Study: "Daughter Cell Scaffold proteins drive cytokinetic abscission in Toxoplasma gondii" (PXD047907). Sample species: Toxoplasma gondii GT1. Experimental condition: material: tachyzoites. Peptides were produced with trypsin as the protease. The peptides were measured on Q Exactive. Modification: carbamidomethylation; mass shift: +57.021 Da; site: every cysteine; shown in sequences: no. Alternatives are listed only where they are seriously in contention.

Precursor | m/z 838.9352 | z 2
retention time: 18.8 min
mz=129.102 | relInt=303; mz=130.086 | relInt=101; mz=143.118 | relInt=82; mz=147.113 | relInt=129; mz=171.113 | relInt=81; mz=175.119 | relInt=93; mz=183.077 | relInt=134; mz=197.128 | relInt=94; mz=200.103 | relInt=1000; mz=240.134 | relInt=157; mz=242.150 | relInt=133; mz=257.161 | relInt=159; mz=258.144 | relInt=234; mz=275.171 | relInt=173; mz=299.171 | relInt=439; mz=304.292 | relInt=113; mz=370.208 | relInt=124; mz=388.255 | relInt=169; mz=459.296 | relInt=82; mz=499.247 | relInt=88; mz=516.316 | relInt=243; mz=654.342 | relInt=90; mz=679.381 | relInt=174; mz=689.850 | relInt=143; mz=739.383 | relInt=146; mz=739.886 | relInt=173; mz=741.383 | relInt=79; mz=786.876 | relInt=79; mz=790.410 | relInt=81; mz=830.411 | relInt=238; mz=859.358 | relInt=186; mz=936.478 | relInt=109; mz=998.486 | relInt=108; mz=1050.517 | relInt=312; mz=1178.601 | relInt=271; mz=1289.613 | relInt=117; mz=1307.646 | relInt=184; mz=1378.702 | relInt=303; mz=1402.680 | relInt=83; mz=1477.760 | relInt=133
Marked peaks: 129.102 (y1-H2O); 130.086 (y1-NH3); 143.118 (internal VA-CO); 147.113 (y1); 171.113 (internal VA); 183.077 (b2-NH3); 200.103 (b2); 242.150 (internal LQ); 257.161 (y2-H2O); 258.144 (y2-NH3); 275.171 (y2); 299.171 (b3); 370.208 (b4); 388.255 (y3); 459.296 (y4); 499.247 (b5); 516.316 (y5); 654.342 (y11^2); 679.381 (y6); 689.850 (y12^2); 739.383 (y13^2); 739.886 (y13^2+i); 741.383 (b7); 790.410 (y7-NH3); 830.411 (p-NH3^2); 936.478 (y8); 998.486 (b9); 1050.517 (y9); 1178.601 (y10); 1289.613 (b12); 1307.646 (y11); 1378.702 (y12); 1402.680 (b13); 1477.760 (y13)
Proposed sequence: AQVAEKNEQYGALQK
Conf.: firm
Runners-up: none close
PTMs: none
Molecular formula: C72H117N21O25
Theoretical neutral mass: 1675.8529 Da
Precursor mass error: +1.7 ppm
Bonds covered: 12 of 14
Species: Toxoplasma gondii